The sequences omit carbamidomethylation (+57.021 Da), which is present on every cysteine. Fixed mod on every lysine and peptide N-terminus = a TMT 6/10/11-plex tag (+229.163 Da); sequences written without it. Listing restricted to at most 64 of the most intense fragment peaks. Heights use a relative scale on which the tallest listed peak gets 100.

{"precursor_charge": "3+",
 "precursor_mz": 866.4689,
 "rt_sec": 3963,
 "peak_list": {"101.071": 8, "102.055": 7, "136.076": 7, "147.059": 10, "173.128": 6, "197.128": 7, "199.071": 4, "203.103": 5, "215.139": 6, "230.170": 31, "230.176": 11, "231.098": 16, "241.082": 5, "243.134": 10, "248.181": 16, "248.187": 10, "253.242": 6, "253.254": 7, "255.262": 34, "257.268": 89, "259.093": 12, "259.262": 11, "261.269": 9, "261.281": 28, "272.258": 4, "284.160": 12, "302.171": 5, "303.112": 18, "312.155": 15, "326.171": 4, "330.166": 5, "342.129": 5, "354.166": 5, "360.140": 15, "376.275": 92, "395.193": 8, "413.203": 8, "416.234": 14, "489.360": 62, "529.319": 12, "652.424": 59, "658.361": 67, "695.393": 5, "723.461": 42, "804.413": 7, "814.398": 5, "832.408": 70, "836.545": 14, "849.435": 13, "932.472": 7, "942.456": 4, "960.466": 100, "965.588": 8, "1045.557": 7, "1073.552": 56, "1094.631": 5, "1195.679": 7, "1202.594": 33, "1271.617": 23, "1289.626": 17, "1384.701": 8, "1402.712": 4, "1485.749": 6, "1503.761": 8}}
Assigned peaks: 376.275: y1+, 489.360: y2+, 652.424: y3+, 723.461: y4+, 230.170: cleaved tag, 312.155: internal IES-H2O, 836.545: y5+, 1503.761: b11+, 101.071: immonium Q, 965.588: y6+, 136.076: immonium Y, 102.055: immonium E, 1485.749: b11-H2O+, 1094.631: y7+, 330.166: internal IES
Call: TDLEMQIESLNEELAYLK (0.90)
PTMs: only the fixed ones | Molecular formula: C109[13C]8H191N23[15N]2O38S | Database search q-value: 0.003 | Observed mass: 2596.385 Da | Residues the ladder does not order: T1-N11

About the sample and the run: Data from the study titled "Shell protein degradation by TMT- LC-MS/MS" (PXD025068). The sample derives from Spondylus gaederopus. The sample: material: shell powder; extract: intracrystalline proteins, acid-soluble and acid-insoluble matrix combined; treatment: artificial ageing by heating at 110 °C; tmt channels: heating times 0, 1, 2, 4, 8, 16, 24, 48, 96, 240 h plus blank. The sample was digested using trypsin. Recorded on Q Exactive HF.